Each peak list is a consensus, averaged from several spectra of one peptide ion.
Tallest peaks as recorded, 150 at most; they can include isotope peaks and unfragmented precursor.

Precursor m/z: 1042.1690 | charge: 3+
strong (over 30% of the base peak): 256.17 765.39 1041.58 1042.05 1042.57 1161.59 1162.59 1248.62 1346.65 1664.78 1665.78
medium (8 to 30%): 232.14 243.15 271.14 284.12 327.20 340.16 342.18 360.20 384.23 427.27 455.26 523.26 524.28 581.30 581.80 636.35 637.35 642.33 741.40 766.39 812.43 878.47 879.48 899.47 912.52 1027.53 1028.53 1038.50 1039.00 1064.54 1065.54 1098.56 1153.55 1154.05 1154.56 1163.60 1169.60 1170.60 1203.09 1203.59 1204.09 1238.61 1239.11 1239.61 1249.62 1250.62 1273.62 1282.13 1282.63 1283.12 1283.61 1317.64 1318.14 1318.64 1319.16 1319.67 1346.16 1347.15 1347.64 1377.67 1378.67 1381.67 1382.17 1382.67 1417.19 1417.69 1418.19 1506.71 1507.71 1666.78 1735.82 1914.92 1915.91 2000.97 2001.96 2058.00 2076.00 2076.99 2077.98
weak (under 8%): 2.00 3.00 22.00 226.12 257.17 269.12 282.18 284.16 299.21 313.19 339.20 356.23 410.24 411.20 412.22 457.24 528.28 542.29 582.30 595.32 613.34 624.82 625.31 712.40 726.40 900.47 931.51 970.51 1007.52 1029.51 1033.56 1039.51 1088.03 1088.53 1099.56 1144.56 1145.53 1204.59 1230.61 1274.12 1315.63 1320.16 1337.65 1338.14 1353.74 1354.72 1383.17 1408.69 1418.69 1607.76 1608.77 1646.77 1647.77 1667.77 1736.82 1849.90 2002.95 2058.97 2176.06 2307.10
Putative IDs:
* IAAGASAVM(ox)VGS(gg)MLAGTEESPGEIELYQGR, probability 70%
* IAAGASAVMVGS(gg)M(ox)LAGTEESPGEIELYQGR, probability 30%
Same sequence; the site is what is uncertain.
Protein match: Inosine-5'-monophosphate dehydrogenase (guaB, P0ADG7) | Location: 351-380 | Species: Escherichia coli
Peak annotations (best match): 232.14 -> y2, 256.17 -> b3, 257.17 -> b3 M+1, 271.14 -> int AAGA, 284.12 -> int PGE, 313.19 -> b4, 356.23 -> a5, 360.20 -> y3, 384.23 -> b5, 523.26 -> y4, 524.28 -> b7-H2O, 542.29 -> b7, 581.30 -> y10²⁺, 581.80 -> y10²⁺ M+1, 582.30 -> y10²⁺ M+2, 624.82 -> y11²⁺, 625.31 -> y11²⁺ M+1, 636.35 -> y5, 637.35 -> y5 M+1, 765.39 -> y6, 766.39 -> y6 M+1, 878.47 -> y7, 879.48 -> y7 M+1, 1007.52 -> y8, 1064.54 -> y9, 1065.54 -> y9 M+1, 1144.56 -> y10-NH3, 1161.59 -> y10, 1162.59 -> y10 M+1, 1163.60 -> y10 M+2, 1230.61 -> y11-H2O, 1248.62 -> y11, 1249.62 -> y11 M+1, 1250.62 -> y11 M+2, 1377.67 -> y12, 1378.67 -> y12 M+1, 1506.71 -> y13, 1507.71 -> y13 M+1, 1607.76 -> y14, 1608.77 -> y14 M+1, 1646.77 -> y15-H2O, 1647.77 -> y15-H2O M+1, 1664.78 -> y15, 1665.78 -> y15 M+1, 1666.78 -> y15 M+2, 1667.77 -> y15 M+3, 1735.82 -> y16, 1736.82 -> y16 M+1

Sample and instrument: In terms of species, the sample is from Escherichia coli. Frag. method: HCD.